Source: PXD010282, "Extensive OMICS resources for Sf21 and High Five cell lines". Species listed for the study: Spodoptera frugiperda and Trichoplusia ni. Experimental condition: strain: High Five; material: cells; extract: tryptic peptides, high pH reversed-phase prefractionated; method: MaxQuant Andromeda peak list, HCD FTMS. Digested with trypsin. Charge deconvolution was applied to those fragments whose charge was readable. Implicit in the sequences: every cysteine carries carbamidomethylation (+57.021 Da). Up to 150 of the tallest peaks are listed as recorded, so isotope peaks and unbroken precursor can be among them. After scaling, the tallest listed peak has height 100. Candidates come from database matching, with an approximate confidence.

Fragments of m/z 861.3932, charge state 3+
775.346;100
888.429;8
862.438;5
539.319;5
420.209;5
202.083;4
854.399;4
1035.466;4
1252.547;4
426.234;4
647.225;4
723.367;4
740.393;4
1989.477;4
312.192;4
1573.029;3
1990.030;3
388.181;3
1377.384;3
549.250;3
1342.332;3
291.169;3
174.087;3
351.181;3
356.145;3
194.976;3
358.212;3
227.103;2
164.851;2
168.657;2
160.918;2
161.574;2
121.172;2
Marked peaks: a2 (174.087), b2 (202.083), int PE (227.103), y3 (291.169), int PLT (312.192), int PEE (356.145), y7^2+ (388.181), y4 (420.209), int PLTN (426.234), int PLTNI (539.319), y5 (549.250), b7-NH3 (723.367), b7 (740.393), y7 (775.346), b8-NH3 (854.399), y8 (888.429), y9 (1035.466)
Putative peptide: NSPLTNIMMSELSEM[+15.9949]IPEEEGSK
How sure: fair
Close rivals: NSPLTNIMM[+15.9949]SELSEMIPEEEGSK, speculative
Positional isomers that this scan does not fully resolve.